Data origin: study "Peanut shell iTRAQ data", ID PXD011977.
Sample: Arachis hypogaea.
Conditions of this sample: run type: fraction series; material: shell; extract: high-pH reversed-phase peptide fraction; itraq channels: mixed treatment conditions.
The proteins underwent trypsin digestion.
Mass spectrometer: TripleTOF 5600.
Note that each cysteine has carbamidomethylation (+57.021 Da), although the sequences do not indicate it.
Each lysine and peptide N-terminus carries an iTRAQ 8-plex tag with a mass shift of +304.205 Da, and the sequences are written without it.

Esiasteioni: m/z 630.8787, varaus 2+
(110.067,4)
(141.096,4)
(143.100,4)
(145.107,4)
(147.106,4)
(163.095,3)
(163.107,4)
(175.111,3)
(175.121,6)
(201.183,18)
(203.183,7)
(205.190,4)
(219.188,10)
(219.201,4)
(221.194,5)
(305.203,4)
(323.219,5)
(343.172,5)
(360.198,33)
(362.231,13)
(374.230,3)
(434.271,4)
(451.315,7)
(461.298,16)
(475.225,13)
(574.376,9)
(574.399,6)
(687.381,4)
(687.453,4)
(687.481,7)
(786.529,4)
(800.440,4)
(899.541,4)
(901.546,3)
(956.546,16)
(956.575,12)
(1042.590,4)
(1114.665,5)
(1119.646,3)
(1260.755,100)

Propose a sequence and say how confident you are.
  GVLIVN[+0.9840]NAR, confident, 99%

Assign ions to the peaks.
175.121 [y1], 343.172 [y3-NH3], 360.198 [y3], 362.231 [b1], 461.298 [b2], 475.225 [y4], 574.376 [b3], 687.381 [y6], 687.481 [b4], 786.529 [b5], 899.541 [y8], 1260.755 [p]

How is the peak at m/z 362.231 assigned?
The peak at m/z 362.231 is the ion b1, which here means the first residue (G), charge 1+.

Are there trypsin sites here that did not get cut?
No.

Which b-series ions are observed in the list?
b1, b2, b3, b4 and b5.